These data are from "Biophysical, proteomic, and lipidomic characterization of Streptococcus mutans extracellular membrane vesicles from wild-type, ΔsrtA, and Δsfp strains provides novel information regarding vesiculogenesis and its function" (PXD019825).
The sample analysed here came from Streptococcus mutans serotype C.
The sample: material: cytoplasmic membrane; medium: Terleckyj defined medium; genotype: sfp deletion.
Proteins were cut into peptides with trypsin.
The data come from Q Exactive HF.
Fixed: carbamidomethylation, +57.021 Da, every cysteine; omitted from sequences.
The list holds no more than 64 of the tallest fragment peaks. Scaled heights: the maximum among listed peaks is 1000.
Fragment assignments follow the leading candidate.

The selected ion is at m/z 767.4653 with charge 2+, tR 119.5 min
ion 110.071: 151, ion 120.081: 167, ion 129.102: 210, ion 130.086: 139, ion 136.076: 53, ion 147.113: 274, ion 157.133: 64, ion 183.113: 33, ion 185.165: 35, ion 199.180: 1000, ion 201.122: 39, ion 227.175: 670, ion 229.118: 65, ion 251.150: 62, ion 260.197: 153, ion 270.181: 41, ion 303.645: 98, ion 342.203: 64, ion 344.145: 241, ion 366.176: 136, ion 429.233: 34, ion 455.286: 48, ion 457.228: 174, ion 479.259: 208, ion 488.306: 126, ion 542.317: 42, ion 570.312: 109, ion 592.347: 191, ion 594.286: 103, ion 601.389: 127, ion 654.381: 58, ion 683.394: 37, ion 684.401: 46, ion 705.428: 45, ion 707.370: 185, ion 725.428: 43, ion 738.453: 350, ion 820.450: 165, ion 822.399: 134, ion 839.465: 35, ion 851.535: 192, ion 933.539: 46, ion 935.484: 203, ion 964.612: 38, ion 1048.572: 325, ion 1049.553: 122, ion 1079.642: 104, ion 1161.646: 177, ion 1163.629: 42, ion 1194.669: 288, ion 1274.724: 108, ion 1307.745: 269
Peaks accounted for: [(147.11, "y1 +K"), (260.20, "y2 +I"), (488.31, "y4 +DI"), (601.39, "y5 +L"), (738.45, "y6 +H"), (851.54, "y7 +I"), (964.61, "y8 +L"), (1079.64, "y9 +D"), (1194.67, "y10 +D"), (1307.75, "y11 +L"), (654.38, "y11(2+)"), (227.18, "b2 +IL"), (455.29, "b4 +LD"), (570.31, "b5 +D"), (683.39, "b6 +L"), (933.54, "b8 +IH"), (1161.65, "b10 +LD"), (1274.72, "b11 +I"), (129.10, "y1-H2O"), (130.09, "y1-NH3"), (199.18, "a2"), (542.32, "a5"), (201.12, "internal LD-CO"), (229.12, "internal LD"), (251.15, "internal IH"), (342.20, "internal LLD"), (344.15, "internal LDD"), (366.18, "internal HLD"), (457.23, "internal LLDD"), (479.26, "internal DLIH"), (110.07, "imm(H)")]
ID: ILLDDLIHLDIIK
Confidence: 99%
Molecular formula: C72H124N16O20
Matched intensity: 73%
Cleavages seen: 11 of 12
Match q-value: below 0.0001
Protein: Acetate kinase (ackA, Q8DS57)
Organism: Streptococcus mutans
Precursor neutral mass: 1532.916 Da